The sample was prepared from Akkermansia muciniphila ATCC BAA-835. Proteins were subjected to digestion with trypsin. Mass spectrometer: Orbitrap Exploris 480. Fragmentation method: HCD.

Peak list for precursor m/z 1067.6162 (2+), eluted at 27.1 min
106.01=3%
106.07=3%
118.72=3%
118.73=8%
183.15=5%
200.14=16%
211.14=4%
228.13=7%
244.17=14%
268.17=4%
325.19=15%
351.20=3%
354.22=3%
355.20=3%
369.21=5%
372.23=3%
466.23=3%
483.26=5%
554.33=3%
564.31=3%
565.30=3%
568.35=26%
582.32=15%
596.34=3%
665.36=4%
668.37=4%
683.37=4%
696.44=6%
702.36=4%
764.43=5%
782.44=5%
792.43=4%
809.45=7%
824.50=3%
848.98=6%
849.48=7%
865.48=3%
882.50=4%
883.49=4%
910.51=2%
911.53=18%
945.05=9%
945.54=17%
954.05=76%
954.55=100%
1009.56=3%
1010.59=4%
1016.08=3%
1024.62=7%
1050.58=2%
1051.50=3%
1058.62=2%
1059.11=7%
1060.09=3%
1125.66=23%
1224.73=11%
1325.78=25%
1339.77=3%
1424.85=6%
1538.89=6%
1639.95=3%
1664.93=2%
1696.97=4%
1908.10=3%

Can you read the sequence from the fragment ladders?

The precursor's neutral mass is 2133.218 Da, given m/z 1067.6162 and charge 2+.

y series read C-terminus first; origin at water plus a proton (19.018):
y2 244.17: +225.15 = possibly K + P (order not shown)
y(n) 568.35: +324.18 = a stretch that the mass alone does not identify
y(n) 696.44: +128.09 = K
y(n) 824.50: +128.06 = Q
y(n) 911.53: +87.03 = S
y(n) 1024.62: +113.09 = L/I
y(n) 1125.66: +101.04 = T
y(n) 1224.73: +99.07 = V
y(n) 1325.78: +101.05 = T
y(n) 1424.85: +99.07 = V
y(n) 1538.89: +114.04 = N
y(n) 1639.95: +101.06 = T
y(n) 1696.97: +57.02 = G
Between the last y ion and the whole peptide (MH+): 437.26 = a stretch that the mass alone does not identify

b ions in order from the N-terminus, measured from a proton (1.007):
b2 228.13: +227.12 = possibly A + R, or L/I + N, or Q + V (order not shown)
b3 325.19: +97.06 = P
b(n) 596.34: +271.15 = a stretch that the mass alone does not identify
b(n) 809.45: +213.11 = possibly G + R, or N + V (order not shown)
b(n) 1009.56: +200.11 = possibly L/I + S, or T + V (order not shown)

Between the cleavages of b 325.19 and y 1696.97, by the precursor mass: 113.07 = L/I

From these steps alone: [227.12 Da]PLGTNVTVTLSQK[324.18 Da][225.15 Da]. Each L may be isoleucine.

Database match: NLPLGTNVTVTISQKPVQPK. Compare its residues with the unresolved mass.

227.12 Da is NL, whose residues add up to 227.127.
324.18 Da is PVQ, whose residues add up to 324.180.
225.15 Da is PK, whose residues add up to 225.148.
The peptide's calculated mass is 2133.216 Da.

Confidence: 0.99
Assigned peaks:
m/z 183.15: int. LP-CO
m/z 200.14: a2
m/z 211.14: int. LP
m/z 228.13: b2
m/z 244.17: y2
m/z 268.17: int. PLG
m/z 325.19: b3
m/z 354.22: y3-H2O
m/z 355.20: y3-NH3
m/z 369.21: int. PLGT
m/z 483.26: int. PLGTN
m/z 554.33: y10-H2O²⁺
m/z 568.35: y5
m/z 582.32: int. PLGTNV
m/z 596.34: b6
m/z 696.44: y6
m/z 792.43: b8-NH3
m/z 809.45: b8
m/z 824.50: y7
m/z 848.98: y16²⁺
m/z 849.48: y16²⁺ M+1
m/z 911.53: y8
m/z 945.05: y18-H2O²⁺
m/z 945.54: y18-NH3²⁺
m/z 954.05: y18²⁺
m/z 954.55: y18²⁺ M+1
m/z 1009.56: b10
m/z 1010.59: y19²⁺
m/z 1024.62: y9
m/z 1058.62: p-H2O²⁺
m/z 1125.66: y10
m/z 1224.73: y11
m/z 1325.78: y12
m/z 1424.85: y13
m/z 1538.89: y14
m/z 1639.95: y15
m/z 1696.97: y16